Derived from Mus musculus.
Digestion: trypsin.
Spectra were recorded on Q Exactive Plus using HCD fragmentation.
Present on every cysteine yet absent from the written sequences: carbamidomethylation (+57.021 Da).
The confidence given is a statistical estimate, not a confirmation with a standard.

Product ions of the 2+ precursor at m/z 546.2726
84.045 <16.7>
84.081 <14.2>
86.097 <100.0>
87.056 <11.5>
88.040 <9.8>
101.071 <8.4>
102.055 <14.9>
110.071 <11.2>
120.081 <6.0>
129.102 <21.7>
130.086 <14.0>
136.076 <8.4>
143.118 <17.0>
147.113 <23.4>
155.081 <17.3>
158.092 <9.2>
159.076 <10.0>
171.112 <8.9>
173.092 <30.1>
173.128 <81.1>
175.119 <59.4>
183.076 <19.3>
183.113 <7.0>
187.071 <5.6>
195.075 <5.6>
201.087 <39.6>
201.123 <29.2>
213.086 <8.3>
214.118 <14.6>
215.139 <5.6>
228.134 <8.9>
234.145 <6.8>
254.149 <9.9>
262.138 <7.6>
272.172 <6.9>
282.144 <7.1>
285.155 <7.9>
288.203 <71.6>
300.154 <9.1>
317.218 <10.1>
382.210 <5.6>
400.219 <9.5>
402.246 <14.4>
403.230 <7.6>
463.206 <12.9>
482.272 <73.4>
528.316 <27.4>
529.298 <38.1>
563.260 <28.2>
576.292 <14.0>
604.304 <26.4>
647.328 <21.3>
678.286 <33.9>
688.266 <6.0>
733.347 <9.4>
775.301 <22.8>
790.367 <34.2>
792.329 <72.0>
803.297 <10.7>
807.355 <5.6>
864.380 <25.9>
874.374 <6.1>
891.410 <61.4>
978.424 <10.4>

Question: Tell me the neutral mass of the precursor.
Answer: 1090.531 Da; that is (m/z − 1.00728) times 2.

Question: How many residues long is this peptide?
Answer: 10 residues.

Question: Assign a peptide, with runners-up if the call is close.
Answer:
- SLTGESDQVR (confident, 99%)

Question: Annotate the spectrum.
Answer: imm E-H2O at 84.045; imm L/I at 86.097; imm D at 88.040; imm Q at 101.071; imm E at 102.055; y1-NH3 at 158.092; a2 at 173.128; y1 at 175.119; b2-H2O at 183.113; b2 at 201.123; y3 at 402.246; y5 at 604.304; y6 at 733.347; y7 at 790.367; y8 at 891.410

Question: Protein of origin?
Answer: Plasma membrane calcium-transporting ATPase 2 (Atp2b2, Q9R0K7), residues 240 to 249.

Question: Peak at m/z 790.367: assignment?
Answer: That peak, m/z 790.367, is y7: the last 7 residues (GESDQVR), charge 1+.

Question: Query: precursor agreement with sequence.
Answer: Using the theoretical m/z of 546.2700, one obtains an error of +4.7 ppm.

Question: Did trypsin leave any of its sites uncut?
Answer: No missed sites.